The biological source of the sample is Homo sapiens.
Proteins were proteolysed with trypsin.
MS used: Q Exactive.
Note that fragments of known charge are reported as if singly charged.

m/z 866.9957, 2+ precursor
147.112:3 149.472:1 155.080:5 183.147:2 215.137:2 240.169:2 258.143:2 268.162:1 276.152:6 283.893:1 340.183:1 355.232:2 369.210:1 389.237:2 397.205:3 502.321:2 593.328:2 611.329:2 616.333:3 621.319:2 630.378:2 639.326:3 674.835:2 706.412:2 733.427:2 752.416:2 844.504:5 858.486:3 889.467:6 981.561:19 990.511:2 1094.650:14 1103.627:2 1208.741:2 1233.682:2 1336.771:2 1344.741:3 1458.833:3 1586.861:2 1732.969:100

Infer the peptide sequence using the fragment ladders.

The 2+ precursor ion, m/z 866.9957, has neutral mass 1731.977 Da.

Reading the y ions from the C-terminus, with water plus a proton (19.018) as the start:
y1 147.112: +128.094 = K
y2 276.152: +129.040 = E
y3 389.237: +113.085 = L/I
y4 502.321: +113.084 = L/I
y5 630.378: +128.057 = Q
y7 844.504: +214.126 = a gap (could be L/I + T, in either order)
y8 981.561: +137.057 = H
y9 1094.650: +113.089 = L/I
y11 1336.771: +242.121 = a gap (could be E + L/I, or K + N, or N + Q, in either order)
Mass difference, last y ion to MH+: 396.21 = a stretch that the mass alone does not identify

b ions, from the N-terminus, starting at a proton (1.007):
b2 155.080: +154.073 = a gap (could be G + P, in either order)
b3 268.162: +113.082 = L/I
b4 397.205: +129.043 = E
b6 639.326: +242.121 = a gap (could be E + L/I, or K + N, or N + Q, in either order)
b7 752.416: +113.090 = L/I
b8 889.467: +137.051 = H
b9 990.511: +101.044 = T
b? 1344.741: +354.230 = a stretch that the mass alone does not identify
b? 1586.861: +242.120 = a gap (could be E + L/I, or K + N, or N + Q, in either order)
Going from the last b ion to the whole peptide (MH+ minus water): 128.11 = K

Between the cleavages of b 990.511 and y 630.378, by the precursor mass: 113.10 = L/I

These steps get as far as {154.073}LE{242.121}LHTLQLLEK, leaving the gaps open. L = Leu or Ile.

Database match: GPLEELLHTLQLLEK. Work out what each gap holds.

154.073 Da is GP, whose residues add up to 154.074.
242.121 Da is EL, whose residues add up to 242.127.
Whole peptide: calculated 1731.977 Da, measured 1731.977.

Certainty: 99%
Fragment ions: precursor at 1732.969, y8 at 981.561, y9 at 1094.650, y2 at 276.152, b8 at 889.467, b2 at 155.080, y7 at 844.504, b11++ at 616.333, precursor-NH3++ at 858.486, y1 at 147.112, b6 at 639.326, b4 at 397.205, b12 at 1344.741, y2-H2O at 258.143, y11 at 1336.771, b14 at 1586.861, y3 at 389.237, int TL at 215.137, b9 at 990.511, y4 at 502.321, b6-H2O at 621.319, y5 at 630.378, b7 at 752.416, int LQL at 355.232, a3 at 240.169, b3 at 268.162, int PLE at 340.183, a4 at 369.210